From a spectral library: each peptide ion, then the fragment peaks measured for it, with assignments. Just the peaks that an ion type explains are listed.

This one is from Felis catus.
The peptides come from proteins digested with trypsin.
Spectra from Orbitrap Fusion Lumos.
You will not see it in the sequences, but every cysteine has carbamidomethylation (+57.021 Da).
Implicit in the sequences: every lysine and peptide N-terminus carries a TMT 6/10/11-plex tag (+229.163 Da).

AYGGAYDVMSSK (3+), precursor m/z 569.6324
104.0527 ... 9 [immonium M], 136.0754 ... 29 [immonium Y], 230.1700 ... 22 [cleaved tag], 279.0974 ... 14 [int. YD], 301.2075 ... 7 [b1+], 376.2758 ... 36 [y1+], 445.2968 ... 4 [y2-H2O+], 463.3077 ... 28 [y2+],
464.2720 ... 4 [b2+], 521.2925 ... 5 [b3+], 550.3398 ... 60 [y3+], 578.3138 ... 18 [b4+], 621.3531 ... 6 [a5+], 649.3510 ... 63 [b5+], 663.3710 ... 6 [y4-H2O+], 681.3807 ... 44 [y4+],
780.4489 ... 3 [y5+], 812.4135 ... 11 [b6+], 877.4572 ... 4 [y6-H2O+], 927.4404 ... 100 [b7+], 1026.5071 ... 17 [b8+]
Confidence: confident

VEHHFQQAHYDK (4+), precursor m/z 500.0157
101.0706 ... 6 [immonium Q], 102.0547 ... 4 [immonium E], 110.0709 ... 100 [immonium H], 120.0805 ... 7 [immonium F], 136.0753 ... 17 [immonium Y], 230.1698 ... 28 [cleaved tag], 257.1392 ... 4 [int. HF-CO], 276.1338 ... 7 [int. FQ],
285.1341 ... 5 [int. HF], 301.2434 ... 4 [a1+], 329.2384 ... 12 [b1+], 366.7029 ... 17 [b4++], 376.2756 ... 55 [y1+], 396.2160 ... 14 [y4++], 404.1916 ... 5 [int. FQQ], 430.2865 ... 7 [a2+],
458.2811 ... 44 [b2+], 468.2407 ... 11 [y9+++], 491.3028 ... 46 [y2+], 504.2669 ... 25 [b6++], 541.2553 ... 5 [int. HFQQ], 550.7880 ... 6 [y7-H2O++], 551.2818 ... 11 [y7-NH3++], 567.3453 ... 20 [a3+],
568.2960 ... 32 [b7++], 595.3403 ... 60 [b3+], 603.8149 ... 22 [b8++], 633.3278 ... 22 [y8++], 654.3660 ... 61 [y3+], 732.3996 ... 8 [b4+], 791.4245 ... 14 [y4+], 862.4630 ... 8 [y5+],
879.4697 ... 4 [b5+]
Confidence: confident

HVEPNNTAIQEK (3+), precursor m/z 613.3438
110.0709 ... 100 [immonium H], 230.1701 ... 76 [cleaved tag], 326.1462 ... 10 [int. PNN], 367.2289 ... 40 [b1+], 376.2757 ... 72 [y1+], 403.7215 ... 14 [b5++], 460.7423 ... 14 [b6++], 466.2967 ... 20 [b2+],
502.2614 ... 43 [b7-H2O++], 502.7531 ... 11 [b7-NH3++], 505.3188 ... 42 [y2+], 511.2645 ... 15 [b7++], 595.3407 ... 86 [b3+], 616.3546 ... 22 [y3-NH3+], 633.3767 ... 61 [y3+], 746.4633 ... 29 [y4+],
806.4368 ... 11 [b5+], 817.4977 ... 27 [y5+], 1092.5542 ... 11 [b8+]
Confidence: confident

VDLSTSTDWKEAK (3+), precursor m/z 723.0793
230.1694 ... 64 [cleaved tag], 301.2428 ... 14 [a1+], 329.2375 ... 16 [b1+], 376.2756 ... 15 [y1+], 444.2646 ... 35 [b2+], 447.3122 ... 24 [y2+], 467.3091 ... 8 [y4++], 557.3490 ... 6 [b3+],
560.3491 ... 100 [y5++], 576.3543 ... 16 [y3+], 644.3805 ... 9 [b4+], 668.3891 ... 5 [y7++], 717.0737 ... 18 [precursor-H2O+++], 762.4302 ... 8 [y9++], 796.4407 ... 9 [b10++], 805.9430 ... 14 [y10++],
860.9599 ... 8 [b11++], 862.4846 ... 21 [y11++], 896.4753 ... 5 [b12++], 919.9985 ... 22 [y12++], 933.6100 ... 5 [y4+], 1048.5337 ... 52 [b8+], 1119.6915 ... 6 [y5+]
Confidence: confident